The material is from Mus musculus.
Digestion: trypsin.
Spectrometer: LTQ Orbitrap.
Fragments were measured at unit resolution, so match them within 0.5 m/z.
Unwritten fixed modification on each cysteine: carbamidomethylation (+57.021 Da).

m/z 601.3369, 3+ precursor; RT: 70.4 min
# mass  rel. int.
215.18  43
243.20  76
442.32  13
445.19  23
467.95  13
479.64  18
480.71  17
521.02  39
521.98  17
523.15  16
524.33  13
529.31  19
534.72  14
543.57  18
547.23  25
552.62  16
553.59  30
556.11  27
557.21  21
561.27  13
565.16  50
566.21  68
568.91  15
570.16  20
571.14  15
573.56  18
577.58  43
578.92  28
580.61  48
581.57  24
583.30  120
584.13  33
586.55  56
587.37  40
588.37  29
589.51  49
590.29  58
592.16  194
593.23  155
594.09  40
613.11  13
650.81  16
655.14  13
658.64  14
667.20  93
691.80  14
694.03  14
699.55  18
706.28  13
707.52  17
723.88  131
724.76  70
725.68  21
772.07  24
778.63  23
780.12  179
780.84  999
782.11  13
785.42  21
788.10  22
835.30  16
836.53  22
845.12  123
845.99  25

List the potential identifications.
  IEINFPAEYPFK[Label:13C(6)]PPK[Label:13C(6)] (prob. 99%)

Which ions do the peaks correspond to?
215.18: a2; 243.20: b2; 667.20: y11++; 723.88: y12++; 780.84: y13++; 785.42: b7; 845.12: y14++

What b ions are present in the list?
b2 and b7.

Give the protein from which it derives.
Ubiquitin-conjugating enzyme E2 L3 (Ube2l3, P68037), residues 53 to 67.

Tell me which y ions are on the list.
y11, y12, y13 and y14.